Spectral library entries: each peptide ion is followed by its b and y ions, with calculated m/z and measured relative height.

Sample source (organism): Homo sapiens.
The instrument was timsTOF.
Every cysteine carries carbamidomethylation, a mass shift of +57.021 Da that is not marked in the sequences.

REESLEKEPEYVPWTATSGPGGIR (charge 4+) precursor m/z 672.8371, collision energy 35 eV
288.203  25 "y2" | 322.180  25 "y7(2+)" | 345.224  33 "y3" | 402.246  27 "y4"
499.299  55 "y5" | 501.249  48 "b8(2+)" | 502.226  21 "b4" | 549.775  42 "b9(2+)"
556.320  87 "y6" | 600.312  49 "y12(2+)" | 614.296  47 "b10(2+)" | 615.310  34 "b5"
643.352  27 "y7" | 695.828  47 "b11(2+)" | 731.378  57 "y14(2+)" | 744.352  17 "b6"
744.400  100 "y8" | 745.362  77 "b12(2+)" | 793.888  32 "b13(2+)" | 815.437  60 "y9"
872.447  15 "b7" | 886.928  48 "b14(2+)" | 916.485  11 "y10" | 1001.490  4 "b8"
1102.564  25 "y11" | 1199.617  21 "y12"

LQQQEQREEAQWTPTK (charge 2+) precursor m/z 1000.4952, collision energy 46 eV
242.150  71 "b2" | 345.213  75 "y3" | 632.340  20 "y5" | 760.399  100 "y6"
960.479  22 "y8" | 1040.512  24 "b8" | 1368.650  54 "b11"

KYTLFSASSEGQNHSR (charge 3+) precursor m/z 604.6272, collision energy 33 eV
262.151  35 "y2" | 399.210  70 "y3" | 414.191  74 "y7(2+)" | 501.223  51 "y9(2+)"
506.297  82 "b4" | 513.253  70 "y4" | 536.742  69 "y10(2+)" | 580.258  51 "y11(2+)"
653.366  49 "b5" | 653.792  100 "y12(2+)" | 698.333  30 "y6" | 710.334  63 "y13(2+)"
740.398  21 "b6" | 760.858  32 "y14(2+)" | 827.375  99 "y7" | 898.467  5 "b8"
914.407  51 "y8" | 1001.440  23 "y9" | 1159.509  34 "y11" | 1306.577  18 "y12"

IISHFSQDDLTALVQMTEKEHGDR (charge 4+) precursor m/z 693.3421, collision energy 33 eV
371.186  85 "y6(2+)" | 484.226  15 "y4" | 522.243  58 "b9(2+)" | 551.751  57 "y9(2+)"
613.269  72 "y5" | 615.780  42 "y10(2+)" | 664.828  44 "b12(2+)" | 665.314  100 "y11(2+)"
685.367  38 "b6" | 721.856  37 "y12(2+)" | 741.364  30 "y6" | 757.375  40 "y13(2+)"
807.899  77 "y14(2+)" | 971.454  97 "y8" | 1043.479  25 "b9" | 1043.497  41 "y18(2+)"
1102.495  57 "y9" | 1156.563  25 "b10"

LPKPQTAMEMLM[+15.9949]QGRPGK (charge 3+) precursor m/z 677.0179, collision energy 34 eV
301.187  47 "y3" | 395.205  72 "y7(2+)" | 451.747  67 "y8(2+)" | 457.288  75 "y4"
789.404  74 "y7" | 902.488  100 "y8" | 913.460  69 "b16(2+)" | 1127.559  41 "b10"
1240.643  62 "b11"

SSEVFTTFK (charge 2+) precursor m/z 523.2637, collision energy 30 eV
304.114  49 "b3" | 395.229  50 "y3" | 496.277  49 "y4" | 643.345  100 "y5"
742.413  58 "y6" | 871.456  67 "y7" | 958.488  14 "y8"

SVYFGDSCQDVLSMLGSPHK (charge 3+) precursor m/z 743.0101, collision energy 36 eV
350.171  97 "b3" | 381.224  65 "y3" | 468.257  77 "y4" | 525.278  66 "y5"
638.362  59 "y6" | 669.288  56 "b6" | 756.320  44 "b7" | 769.403  66 "y7"
779.871  78 "y14(2+)" | 837.385  100 "y15(2+)" | 856.435  52 "y8" | 865.895  83 "y16(2+)"
939.430  88 "y17(2+)" | 969.519  89 "y9" | 1020.961  21 "y18(2+)" | 1044.409  23 "b9"
1068.587  55 "y10" | 1159.436  51 "b10" | 1183.614  18 "y11"

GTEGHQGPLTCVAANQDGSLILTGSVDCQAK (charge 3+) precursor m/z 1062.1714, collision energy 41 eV
346.208  72 "y3" | 439.212  42 "b9(2+)" | 610.258  69 "b6" | 619.285  88 "b12(2+)"
621.266  92 "y5" | 720.334  55 "y6" | 724.874  23 "y14(2+)" | 747.344  94 "b15(2+)"
807.367  46 "y7" | 811.373  52 "b16(2+)" | 846.417  65 "y16(2+)" | 864.388  100 "y8"
903.439  57 "y17(2+)" | 938.957  75 "y18(2+)" | 965.436  68 "y9" | 978.464  82 "b10"
997.455  74 "b20(2+)" | 1053.997  43 "b21(2+)" | 1078.520  50 "y10" | 1191.604  50 "y11"
1448.741  29 "y14"

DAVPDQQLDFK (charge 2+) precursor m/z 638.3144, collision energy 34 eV
294.181  62 "y2" | 383.193  100 "b4" | 409.208  81 "y3" | 498.219  88 "b5"
522.292  61 "y4" | 650.351  89 "y5" | 778.409  82 "y6" | 893.436  44 "y7"
990.489  62 "y8"

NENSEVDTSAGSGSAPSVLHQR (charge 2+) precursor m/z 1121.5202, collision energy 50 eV
440.236  46 "y3" | 553.320  56 "y4" | 836.474  97 "y7" | 889.353  69 "b8"
1051.564  40 "y10" | 1138.596  67 "y11" | 1195.618  91 "y12" | 1266.655  100 "y13"

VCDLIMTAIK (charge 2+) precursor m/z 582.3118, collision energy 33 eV
260.106  32 "b2" | 375.133  52 "b3" | 432.282  77 "y4" | 488.217  28 "b4"
563.322  100 "y5" | 676.406  23 "y6" | 789.490  18 "y7" | 833.390  15 "b7"
904.517  57 "y8" | 1064.548  48 "y9"

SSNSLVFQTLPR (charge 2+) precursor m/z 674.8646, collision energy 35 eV
272.172  31 "y2" | 289.114  20 "b3" | 376.146  35 "b4" | 385.256  18 "y3"
486.303  37 "y4" | 489.230  34 "b5" | 588.299  30 "b6" | 614.362  13 "y5"
761.430  52 "y6" | 860.499  100 "y7" | 973.583  29 "y8" | 1060.615  18 "y9"
1077.557  15 "b10" | 1174.658  15 "y10"

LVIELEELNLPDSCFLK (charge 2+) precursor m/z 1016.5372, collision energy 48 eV
407.265  86 "y3" | 455.286  65 "b4" | 568.370  55 "b5" | 769.355  74 "y6"
826.456  28 "b7" | 866.408  72 "y7" | 979.492  51 "y8" | 1093.535  60 "y9"
1166.667  63 "b10" | 1206.619  100 "y10" | 1335.661  40 "y11"

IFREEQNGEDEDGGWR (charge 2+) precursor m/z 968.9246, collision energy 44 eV
475.241  68 "y4" | 590.268  67 "y5" | 719.311  100 "y6" | 1391.546  54 "y12"
1462.608  65 "b12"